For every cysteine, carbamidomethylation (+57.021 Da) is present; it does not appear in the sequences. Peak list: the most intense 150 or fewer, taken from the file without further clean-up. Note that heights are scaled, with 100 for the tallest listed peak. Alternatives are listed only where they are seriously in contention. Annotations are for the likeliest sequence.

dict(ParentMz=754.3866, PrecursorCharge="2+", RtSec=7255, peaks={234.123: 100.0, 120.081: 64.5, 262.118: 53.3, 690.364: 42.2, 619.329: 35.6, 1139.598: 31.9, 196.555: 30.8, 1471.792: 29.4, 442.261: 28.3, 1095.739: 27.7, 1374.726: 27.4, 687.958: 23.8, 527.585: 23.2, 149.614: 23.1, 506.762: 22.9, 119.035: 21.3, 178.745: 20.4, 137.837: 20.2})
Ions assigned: 120.081 -> immonium F | 234.123 -> a2 | 262.118 -> b2 | 619.329 -> y5 | 690.364 -> y6
Proposed peptide: NFVTDQLATLEEK
Est. probability: 90%
Modified residues: none
Chemical formula: C66H106N16O24
Error: +1.4 ppm
Matched intensity: 47%
Backbone bonds with an ion: 3 of 12
Source protein: Receptor expression-enhancing protein (zgc:101744, A0A671VCX6)
Species: Sparus aurata
Neutral mass: 1506.759 Da

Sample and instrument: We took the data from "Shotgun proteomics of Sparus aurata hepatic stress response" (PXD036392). The sample analysed here came from Sparus aurata. Sample conditions: material: liver; trial: net handling; time: 45 days. Proteolytic enzyme: trypsin. The instrument in this experiment was Q Exactive.